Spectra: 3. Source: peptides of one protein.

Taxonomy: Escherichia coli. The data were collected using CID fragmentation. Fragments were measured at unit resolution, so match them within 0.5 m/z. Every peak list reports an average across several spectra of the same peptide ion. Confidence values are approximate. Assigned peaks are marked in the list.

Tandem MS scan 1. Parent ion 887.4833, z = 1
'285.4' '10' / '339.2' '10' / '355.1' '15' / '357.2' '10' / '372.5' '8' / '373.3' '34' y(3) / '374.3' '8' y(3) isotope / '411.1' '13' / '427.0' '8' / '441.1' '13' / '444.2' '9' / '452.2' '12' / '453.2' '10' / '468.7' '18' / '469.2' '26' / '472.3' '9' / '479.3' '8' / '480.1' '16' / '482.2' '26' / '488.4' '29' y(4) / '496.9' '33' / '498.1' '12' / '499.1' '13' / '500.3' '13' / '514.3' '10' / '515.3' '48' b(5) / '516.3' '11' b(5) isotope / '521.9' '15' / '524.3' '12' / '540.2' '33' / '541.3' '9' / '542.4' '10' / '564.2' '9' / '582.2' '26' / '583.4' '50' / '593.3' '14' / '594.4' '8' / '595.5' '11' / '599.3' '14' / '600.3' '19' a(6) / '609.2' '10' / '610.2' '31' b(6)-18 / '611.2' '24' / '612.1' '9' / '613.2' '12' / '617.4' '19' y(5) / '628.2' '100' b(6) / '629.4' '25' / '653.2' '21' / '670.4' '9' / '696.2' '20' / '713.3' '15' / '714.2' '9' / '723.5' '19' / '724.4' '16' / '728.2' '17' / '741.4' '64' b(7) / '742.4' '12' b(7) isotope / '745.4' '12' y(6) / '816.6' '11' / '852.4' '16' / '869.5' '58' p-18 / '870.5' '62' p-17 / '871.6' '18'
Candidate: AAQEDILK (secure)

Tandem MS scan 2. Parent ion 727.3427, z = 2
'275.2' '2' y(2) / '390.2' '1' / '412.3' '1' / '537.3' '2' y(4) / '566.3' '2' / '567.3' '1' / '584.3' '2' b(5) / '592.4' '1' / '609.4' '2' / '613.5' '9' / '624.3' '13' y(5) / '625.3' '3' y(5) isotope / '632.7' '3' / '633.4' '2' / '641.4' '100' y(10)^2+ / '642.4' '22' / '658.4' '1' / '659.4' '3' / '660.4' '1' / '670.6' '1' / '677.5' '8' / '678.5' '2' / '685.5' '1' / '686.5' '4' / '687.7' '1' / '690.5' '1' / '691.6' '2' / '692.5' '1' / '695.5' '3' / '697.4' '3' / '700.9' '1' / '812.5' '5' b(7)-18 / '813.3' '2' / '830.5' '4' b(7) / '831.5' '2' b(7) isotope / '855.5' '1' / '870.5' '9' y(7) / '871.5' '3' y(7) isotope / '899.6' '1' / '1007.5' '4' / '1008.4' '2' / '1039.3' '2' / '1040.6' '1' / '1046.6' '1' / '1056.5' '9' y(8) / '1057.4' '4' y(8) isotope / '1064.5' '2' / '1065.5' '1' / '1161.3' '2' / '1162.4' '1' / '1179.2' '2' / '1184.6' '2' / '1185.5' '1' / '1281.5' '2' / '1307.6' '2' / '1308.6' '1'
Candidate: ATPQWFVSM[+15.9949]DQK (secure)

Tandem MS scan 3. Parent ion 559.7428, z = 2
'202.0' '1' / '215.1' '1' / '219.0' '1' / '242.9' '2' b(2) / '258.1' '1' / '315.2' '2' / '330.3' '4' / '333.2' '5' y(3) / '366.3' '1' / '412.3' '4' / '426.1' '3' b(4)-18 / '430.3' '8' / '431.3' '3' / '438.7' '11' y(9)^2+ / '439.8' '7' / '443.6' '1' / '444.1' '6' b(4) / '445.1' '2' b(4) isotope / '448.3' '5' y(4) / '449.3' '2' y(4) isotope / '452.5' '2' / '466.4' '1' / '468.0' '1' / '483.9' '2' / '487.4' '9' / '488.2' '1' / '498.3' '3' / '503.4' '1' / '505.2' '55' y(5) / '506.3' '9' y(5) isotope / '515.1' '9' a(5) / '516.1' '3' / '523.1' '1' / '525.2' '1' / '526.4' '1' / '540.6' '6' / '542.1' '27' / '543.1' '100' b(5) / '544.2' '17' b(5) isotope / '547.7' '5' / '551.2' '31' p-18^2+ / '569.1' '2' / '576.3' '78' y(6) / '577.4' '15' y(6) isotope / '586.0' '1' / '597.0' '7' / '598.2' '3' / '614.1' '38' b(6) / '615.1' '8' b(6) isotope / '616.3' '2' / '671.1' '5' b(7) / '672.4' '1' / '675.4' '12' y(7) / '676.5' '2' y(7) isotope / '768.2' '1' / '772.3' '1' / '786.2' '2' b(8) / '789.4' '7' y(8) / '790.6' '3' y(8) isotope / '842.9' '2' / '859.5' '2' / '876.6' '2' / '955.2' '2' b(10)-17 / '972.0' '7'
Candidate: C[+39.9949]VSNVAGDGEK (secure)

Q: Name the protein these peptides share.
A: Isoleucine--tRNA ligase (ileS, P00956).

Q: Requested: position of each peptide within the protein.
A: ATPQWFVSMDQK (417-428), AAQEDILK (694-701), CVSNVAGDGEK (924-934).

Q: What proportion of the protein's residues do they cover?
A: Of 938 residues, they cover 31 (3%).